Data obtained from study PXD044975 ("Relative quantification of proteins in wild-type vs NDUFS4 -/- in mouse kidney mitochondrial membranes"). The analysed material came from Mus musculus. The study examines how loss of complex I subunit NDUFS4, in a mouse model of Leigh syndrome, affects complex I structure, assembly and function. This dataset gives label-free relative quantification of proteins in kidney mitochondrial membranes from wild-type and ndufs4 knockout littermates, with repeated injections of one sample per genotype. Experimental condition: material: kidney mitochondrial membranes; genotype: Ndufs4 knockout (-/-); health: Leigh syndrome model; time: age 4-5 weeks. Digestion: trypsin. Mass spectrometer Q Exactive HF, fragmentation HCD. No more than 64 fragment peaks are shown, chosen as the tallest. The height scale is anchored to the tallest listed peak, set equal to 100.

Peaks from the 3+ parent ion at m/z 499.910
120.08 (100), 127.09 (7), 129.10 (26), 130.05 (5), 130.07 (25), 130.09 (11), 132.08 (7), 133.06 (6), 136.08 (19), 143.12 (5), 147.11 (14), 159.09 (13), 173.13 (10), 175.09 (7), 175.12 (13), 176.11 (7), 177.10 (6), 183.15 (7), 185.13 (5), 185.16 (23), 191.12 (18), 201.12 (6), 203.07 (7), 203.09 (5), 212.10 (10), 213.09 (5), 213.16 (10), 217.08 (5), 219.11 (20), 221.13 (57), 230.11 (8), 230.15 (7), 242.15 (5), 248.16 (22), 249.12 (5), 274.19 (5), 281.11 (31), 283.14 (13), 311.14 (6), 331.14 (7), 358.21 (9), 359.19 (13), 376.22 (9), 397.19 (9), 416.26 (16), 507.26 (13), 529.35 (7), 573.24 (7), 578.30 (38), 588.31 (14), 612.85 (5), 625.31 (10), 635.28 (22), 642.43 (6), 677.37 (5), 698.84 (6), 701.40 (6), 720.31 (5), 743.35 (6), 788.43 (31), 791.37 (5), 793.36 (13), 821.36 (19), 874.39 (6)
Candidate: TFDRDWVAMQTK (confidence 0.99)
Mods: none
Calculated mass: 1496.7082 Da
Intensity explained: 54%
Termini: one end was not made by the enzyme
Labelled peaks: 120.08 is imm. F, 129.10 is y1-H2O, 130.09 is y1-NH3, 147.11 is y1, 159.09 is imm. W, 175.09 is internal AM-CO, 203.09 is internal AM, 212.10 is internal QT-H2O, 221.13 is a2, 230.11 is internal QT, 230.15 is y2-H2O, 248.16 is y2, 249.12 is b2, 331.14 is internal AMQ, 358.21 is y3-H2O, 359.19 is y3-NH3, 376.22 is y3, 507.26 is y4, 573.24 is internal DRDW, 578.30 is y5, 625.31 is y10++, 635.28 is b5, 677.37 is y6, 698.84 is y11++, 793.36 is a6, 821.36 is b6